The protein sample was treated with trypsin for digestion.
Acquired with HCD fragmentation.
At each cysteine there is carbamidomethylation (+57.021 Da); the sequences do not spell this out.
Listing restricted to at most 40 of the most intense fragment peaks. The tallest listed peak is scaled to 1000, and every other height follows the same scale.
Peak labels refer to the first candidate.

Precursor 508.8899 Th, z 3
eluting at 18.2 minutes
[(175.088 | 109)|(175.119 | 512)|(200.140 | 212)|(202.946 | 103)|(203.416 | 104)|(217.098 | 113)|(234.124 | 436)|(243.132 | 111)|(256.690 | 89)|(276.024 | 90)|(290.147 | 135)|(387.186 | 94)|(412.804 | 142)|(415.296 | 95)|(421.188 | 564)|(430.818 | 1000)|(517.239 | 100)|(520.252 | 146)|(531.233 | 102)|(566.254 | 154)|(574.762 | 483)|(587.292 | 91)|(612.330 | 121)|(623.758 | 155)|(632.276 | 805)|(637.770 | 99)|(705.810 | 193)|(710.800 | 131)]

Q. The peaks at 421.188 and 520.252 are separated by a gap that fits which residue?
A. The distance between the peaks is 99.064, which fits the residue mass of valine (V), 99.068.

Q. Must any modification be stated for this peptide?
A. Negative.

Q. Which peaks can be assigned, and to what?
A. y1+ +R at 175.119, y2+ +D at 290.147, y3+ +M at 421.188, y4+ +V at 520.252, y9++ at 574.762, y10++ +D at 632.276, y11++ +F at 705.810, y9-NH3++ at 566.254, y10-NH3++ at 623.758, a2+ at 234.124

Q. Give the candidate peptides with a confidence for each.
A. NFDDRDQNVMDR - 0.99

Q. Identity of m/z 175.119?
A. At m/z 175.119 the ion is y1+, which denotes the last residue (R), charge 1+.

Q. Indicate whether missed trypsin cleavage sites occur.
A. 1: after R5.

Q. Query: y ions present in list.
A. y1, y2, y3, y4, y9, y10 and y11.

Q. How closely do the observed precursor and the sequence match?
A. theoretical_mz=508.8880; error=+3.6 ppm.